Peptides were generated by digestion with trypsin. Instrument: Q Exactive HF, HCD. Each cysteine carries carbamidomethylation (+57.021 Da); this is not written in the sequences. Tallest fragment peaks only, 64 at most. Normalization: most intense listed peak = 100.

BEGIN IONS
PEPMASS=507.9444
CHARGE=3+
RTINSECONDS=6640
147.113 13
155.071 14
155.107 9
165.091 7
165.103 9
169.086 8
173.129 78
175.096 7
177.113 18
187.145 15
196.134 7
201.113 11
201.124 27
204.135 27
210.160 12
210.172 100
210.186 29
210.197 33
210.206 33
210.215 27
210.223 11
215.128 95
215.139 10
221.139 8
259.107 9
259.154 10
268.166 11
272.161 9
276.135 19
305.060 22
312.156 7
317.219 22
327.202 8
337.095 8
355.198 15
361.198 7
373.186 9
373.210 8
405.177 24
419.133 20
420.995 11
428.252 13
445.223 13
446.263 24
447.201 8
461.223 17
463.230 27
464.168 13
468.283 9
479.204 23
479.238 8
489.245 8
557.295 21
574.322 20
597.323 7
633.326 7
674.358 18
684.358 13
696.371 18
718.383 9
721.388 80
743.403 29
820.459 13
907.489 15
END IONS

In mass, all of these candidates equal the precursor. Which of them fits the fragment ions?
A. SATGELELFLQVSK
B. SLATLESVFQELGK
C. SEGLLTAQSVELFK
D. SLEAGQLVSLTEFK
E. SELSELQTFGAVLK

SLATLESVFQELGK, candidate B. Ion types: b and y; matched: 1 for A, 12 for B, 2 for C, 2 for D and 1 for E.

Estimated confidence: 99%
Peak annotations:
147.113,y1
204.135,y2
317.219,y3
446.263,y4
574.322,y5
721.388,y6
361.198,y6^2
820.459,y7
907.489,y8
201.124,b2
272.161,b3
373.210,b4
428.252,y4-H2O
557.295,y5-NH3
355.198,b4-H2O
468.283,b5-H2O
597.323,b6-H2O
684.358,b7-H2O
173.129,a2
405.177,int FQE